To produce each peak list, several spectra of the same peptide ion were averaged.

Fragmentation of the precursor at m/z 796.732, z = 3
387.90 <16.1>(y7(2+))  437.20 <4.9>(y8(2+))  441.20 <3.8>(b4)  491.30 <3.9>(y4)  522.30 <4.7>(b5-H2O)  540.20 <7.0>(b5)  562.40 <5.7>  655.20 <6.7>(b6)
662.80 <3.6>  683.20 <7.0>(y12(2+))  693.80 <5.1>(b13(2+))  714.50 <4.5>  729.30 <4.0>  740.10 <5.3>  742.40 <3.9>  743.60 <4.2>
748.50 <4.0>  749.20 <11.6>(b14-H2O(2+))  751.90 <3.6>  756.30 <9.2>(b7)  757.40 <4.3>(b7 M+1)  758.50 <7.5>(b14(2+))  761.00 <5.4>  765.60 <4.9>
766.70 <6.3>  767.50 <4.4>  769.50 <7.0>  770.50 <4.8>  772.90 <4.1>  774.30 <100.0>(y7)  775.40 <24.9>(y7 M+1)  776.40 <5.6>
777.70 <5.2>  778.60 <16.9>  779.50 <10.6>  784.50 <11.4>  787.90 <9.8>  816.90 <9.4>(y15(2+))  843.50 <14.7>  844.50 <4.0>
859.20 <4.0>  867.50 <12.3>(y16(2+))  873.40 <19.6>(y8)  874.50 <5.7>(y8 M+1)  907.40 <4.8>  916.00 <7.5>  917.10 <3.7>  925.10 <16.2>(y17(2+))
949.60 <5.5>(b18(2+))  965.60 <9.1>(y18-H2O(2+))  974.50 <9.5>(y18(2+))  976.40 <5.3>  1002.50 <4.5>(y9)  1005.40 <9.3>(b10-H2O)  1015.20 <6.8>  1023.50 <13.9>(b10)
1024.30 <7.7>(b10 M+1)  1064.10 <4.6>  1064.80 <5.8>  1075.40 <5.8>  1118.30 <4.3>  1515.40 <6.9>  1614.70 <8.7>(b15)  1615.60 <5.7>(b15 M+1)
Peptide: ELVVVDTPGIFDTEVPDADTQK
Certainty: very high, 99%
Modified residues: none | Bond coverage: 9 of 21 | Protein: GTPase IMAP family member 4 (Gimap4, Q8K3K9) | Residues: 80-101 | Organism: Rattus norvegicus | Residues the ladder does not order: E1-V4, P8-I10, F11-T13, P16-A18, D19-K22

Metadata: The sample analysed here came from Rattus norvegicus. MS2 fragmentation method: CID. Low-resolution MS/MS; allow 0.5 m/z on fragment masses.